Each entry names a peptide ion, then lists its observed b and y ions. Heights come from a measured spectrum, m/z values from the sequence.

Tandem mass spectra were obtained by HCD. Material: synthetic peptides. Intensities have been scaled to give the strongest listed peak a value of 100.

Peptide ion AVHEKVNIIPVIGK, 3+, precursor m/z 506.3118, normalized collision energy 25
147.11/7.0% <y1>|171.11/8.0% <b2>|204.13/14.0% <y2>|257.17/11.0% <y5++>|308.17/9.0% <b3>|
313.72/2.0% <y6++>|317.22/13.0% <y3>|389.71/3.0% <b7++>|416.29/2.0% <y4>|437.21/3.0% <b4>|
446.26/37.0% <b8++>|502.80/29.0% <b9++>|513.34/100.0% <y5>|540.86/2.0% <y10++>|551.32/3.0% <b10++>|
565.31/4.0% <b5>|600.86/8.0% <b11++>|605.38/13.0% <y11++>|626.42/13.0% <y6>|657.40/2.0% <b12++>|
664.38/3.0% <b6>|673.91/47.0% <y12++>|739.51/4.0% <y7>|778.42/3.0% <b7>|853.55/2.0% <y8>|
891.50/10.0% <b8>|952.62/1.0% <y9>|1004.59/5.0% <b9>|1080.71/1.0% <y10>

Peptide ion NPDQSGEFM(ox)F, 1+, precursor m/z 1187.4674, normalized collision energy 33
212.10/79.0% <b2>|313.12/100.0% <y2>|327.13/55.0% <b3>|455.19/63.0% <b4>|460.19/46.0% <y3>|
542.22/36.0% <b5>|599.24/19.0% <b6>|646.25/9.0% <y5>|728.28/46.0% <b7>|875.35/20.0% <b8>|
1073.42/19.0% <y9>

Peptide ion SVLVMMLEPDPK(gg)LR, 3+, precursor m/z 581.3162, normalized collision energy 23
175.12/2.0% <y1>|187.11/45.0% <b2>|288.20/2.0% <y2>|300.19/24.0% <b3>|314.20/15.0% <y4++>|
399.26/10.0% <b4>|420.24/36.0% <y6++>|484.76/5.0% <y7++>|530.30/4.0% <b5>|541.30/5.0% <y8++>|
606.82/13.0% <y9++>|627.39/19.0% <y4>|661.34/6.0% <b6>|672.34/54.0% <y10++>|721.88/38.0% <y11++>|
742.42/3.0% <y5>|774.43/5.0% <b7>|778.42/100.0% <y12++>|839.47/70.0% <y6>|903.47/2.0% <b8>|
968.52/18.0% <y7>|1081.60/8.0% <y8>|1212.64/3.0% <y9>|1343.68/1.0% <y10>

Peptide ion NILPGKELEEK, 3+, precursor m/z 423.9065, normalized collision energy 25
147.11/3.0% <y1>|228.13/10.0% <b2>|276.16/5.0% <y2>|341.22/2.0% <b3>|416.72/3.0% <y7++>|
465.25/100.0% <y8++>|518.28/3.0% <y4>|521.79/45.0% <y9++>|578.33/2.0% <y10++>|647.32/3.0% <y5>|
832.44/6.0% <y7>|929.49/5.0% <y8>

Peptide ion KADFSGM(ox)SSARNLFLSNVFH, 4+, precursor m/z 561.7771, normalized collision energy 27
156.08/24.0% <y1>|258.63/1.0% <y4++>|302.15/7.0% <y5++>|303.15/21.0% <y2>|315.17/3.0% <b3>|
358.69/11.0% <y6++>|377.17/9.0% <b7++>|402.21/8.0% <y3>|420.68/1.0% <b8++>|423.53/4.0% <b12+++>|
461.22/7.0% <b13+++>|462.23/2.0% <b4>|516.26/17.0% <y4>|545.79/5.0% <y9++>|546.94/1.0% <y14+++>|
549.27/2.0% <b5>|576.95/2.0% <b16+++>|577.77/1.0% <b11++>|603.29/70.0% <y5>|606.29/19.0% <b6>|
634.79/34.0% <b12++>|659.36/11.0% <y11++>|682.32/10.0% <y18+++>|691.33/100.0% <b13++>|702.87/8.0% <y12++>|
716.37/38.0% <y6>|746.39/22.0% <y13++>|753.32/3.0% <b7>|764.86/74.0% <b14++>|821.41/12.0% <b15++>|
863.44/3.0% <y7>|864.92/2.0% <b16++>|921.94/1.0% <b17++>

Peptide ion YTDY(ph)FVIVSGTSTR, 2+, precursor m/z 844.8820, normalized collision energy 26
175.12/5.0% <y1>|265.12/7.0% <b2>|276.17/1.0% <y2>|363.20/6.0% <y3>|380.15/8.0% <b3>|
464.25/4.0% <y4>|521.27/27.0% <y5>|608.30/100.0% <y6>|623.17/20.0% <b4>|707.37/96.0% <y7>|
712.83/3.0% <y12++>|763.35/3.0% <y13++>|770.24/22.0% <b5>|820.45/99.0% <y8>|869.31/36.0% <b6>|
919.52/42.0% <y9>|982.40/19.0% <b7>|1066.59/27.0% <y10>|1081.46/11.0% <b8>|1168.50/1.0% <b9>|
1309.62/7.0% <y11>|1424.65/11.0% <y12>

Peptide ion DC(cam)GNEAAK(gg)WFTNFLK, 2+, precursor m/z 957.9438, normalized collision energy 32
147.11/24.0% <y1>|260.20/22.0% <y2>|276.06/43.0% <b2>|333.09/13.0% <b3>|407.27/22.0% <y3>|
447.13/21.0% <b4>|521.31/21.0% <y4>|576.17/38.0% <b5>|622.36/48.0% <y5>|647.21/14.0% <b6>|
718.25/10.0% <b7>|769.42/56.0% <y6>|955.50/100.0% <y7>|960.38/12.0% <b8>|1197.64/49.0% <y8>|
1268.68/63.0% <y9>|1339.72/43.0% <y10>

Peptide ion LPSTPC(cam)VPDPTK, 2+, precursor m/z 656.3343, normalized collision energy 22
147.11/6.0% <y1>|211.14/17.0% <b2>|248.16/2.0% <y2>|298.18/6.0% <b3>|345.21/65.0% <y3>|
399.22/27.0% <b4>|457.23/20.0% <y8++>|507.75/4.0% <y9++>|551.27/2.0% <y10++>|557.29/21.0% <y5>|
599.79/100.0% <y11++>|755.38/12.0% <b7>|816.39/2.0% <y7>|913.44/76.0% <y8>|967.46/52.0% <b9>|
1014.49/9.0% <y9>|1101.52/29.0% <y10>|1198.58/4.0% <y11>

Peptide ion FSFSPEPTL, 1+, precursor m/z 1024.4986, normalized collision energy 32
233.15/11.0% <y2>|235.11/12.0% <b2>|330.20/100.0% <y3>|382.18/6.0% <b3>|469.21/12.0% <b4>|
556.30/33.0% <y5>|566.26/4.0% <b5>|643.33/7.0% <y6>|695.30/8.0% <b6>